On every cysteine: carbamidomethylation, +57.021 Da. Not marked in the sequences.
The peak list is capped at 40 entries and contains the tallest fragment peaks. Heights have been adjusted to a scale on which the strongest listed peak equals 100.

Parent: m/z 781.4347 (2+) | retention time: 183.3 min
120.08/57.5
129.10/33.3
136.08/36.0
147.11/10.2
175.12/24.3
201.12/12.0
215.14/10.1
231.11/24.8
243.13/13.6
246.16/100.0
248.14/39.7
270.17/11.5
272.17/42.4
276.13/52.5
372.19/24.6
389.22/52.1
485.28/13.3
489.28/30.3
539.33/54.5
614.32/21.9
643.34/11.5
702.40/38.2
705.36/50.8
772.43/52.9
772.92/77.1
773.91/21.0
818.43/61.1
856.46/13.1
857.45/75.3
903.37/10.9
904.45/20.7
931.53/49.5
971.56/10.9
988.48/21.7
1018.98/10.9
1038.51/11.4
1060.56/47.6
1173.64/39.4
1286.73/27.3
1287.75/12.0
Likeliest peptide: QFLLELLTDKDAR (near certain, 99%)
Modified residues: none; Molecular formula: C70H116N18O22; Theoretical neutral mass: 1560.8512 Da; Explained intensity: 64%; From protein: GA-binding protein alpha chain (GABPA, Q06546); Protein positions: 324-336
Ions assigned: 246.16 [y2] | 772.92 [prec-NH3++] | 818.43 [y7] | 120.08 [Imm-F] | 772.43 [prec-H2O++] | 276.13 [b2] | 389.22 [b3] | 705.36 [y6] | 931.53 [y8] | 1060.56 [y9] | 248.14 [a2] | 1173.64 [y10] | 489.28 [y4] | 1286.73 [y11] | 372.19 [b3-NH3] | 175.12 [y1] | 614.32 [b5-NH3] | 243.13 [int LE] | 485.28 [b4-NH3] | 215.14 [int LT]

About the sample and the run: The sample derives from Homo sapiens. Dissociation method: HCD.